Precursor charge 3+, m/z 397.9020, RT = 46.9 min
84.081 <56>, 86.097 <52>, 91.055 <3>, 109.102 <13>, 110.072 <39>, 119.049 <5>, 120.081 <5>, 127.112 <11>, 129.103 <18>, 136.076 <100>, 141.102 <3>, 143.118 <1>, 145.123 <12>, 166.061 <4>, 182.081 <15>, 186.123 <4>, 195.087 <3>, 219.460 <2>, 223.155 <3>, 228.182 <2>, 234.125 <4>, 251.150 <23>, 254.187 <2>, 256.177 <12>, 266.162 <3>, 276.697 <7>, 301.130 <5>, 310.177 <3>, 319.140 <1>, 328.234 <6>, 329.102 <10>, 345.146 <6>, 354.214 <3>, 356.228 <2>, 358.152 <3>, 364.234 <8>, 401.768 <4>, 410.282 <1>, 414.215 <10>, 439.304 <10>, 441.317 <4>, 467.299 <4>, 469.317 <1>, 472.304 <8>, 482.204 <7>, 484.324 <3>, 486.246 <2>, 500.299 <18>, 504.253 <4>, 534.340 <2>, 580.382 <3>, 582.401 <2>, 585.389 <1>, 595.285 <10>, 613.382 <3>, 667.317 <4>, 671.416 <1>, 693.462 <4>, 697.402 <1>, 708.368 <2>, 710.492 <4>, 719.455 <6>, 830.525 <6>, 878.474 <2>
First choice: KGKGLILHYY
Match probability: 99%
Mods: none
Theoretical neutral mass: 1190.6812 Da
Error: +2.5 ppm
Matched intensity: 64%
Backbone bonds with an ion: 7 of 9
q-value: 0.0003
Protein: Guanylate cyclase soluble subunit beta-1 (GUCY1B1, Q02153)
Location: 127-136
Species: Homo sapiens
Observed mass: 1190.684 Da
What each peak is: 84.081 imm K-NH3, 86.097 imm L/I, 110.072 imm H, 136.076 imm Y, 182.081 y1+, 186.123 b2+, 223.155 internal LH-CO, 251.150 internal LH, 301.130 internal HY, 345.146 y2+, 354.214 b4-NH3+, 356.228 internal GKGL, 364.234 internal ILH, 414.215 internal LHY, 467.299 b5-NH3+, 482.204 y3+, 484.324 b5+, 580.382 b6-NH3+, 595.285 y4+, 693.462 b7-NH3+, 708.368 y5+, 710.492 b7+, 830.525 b8-NH3+, 878.474 y7+

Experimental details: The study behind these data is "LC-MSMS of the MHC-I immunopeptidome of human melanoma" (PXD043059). The sample comes from Homo sapiens. The samples were not digested with a protease. Acquired on orbitrap.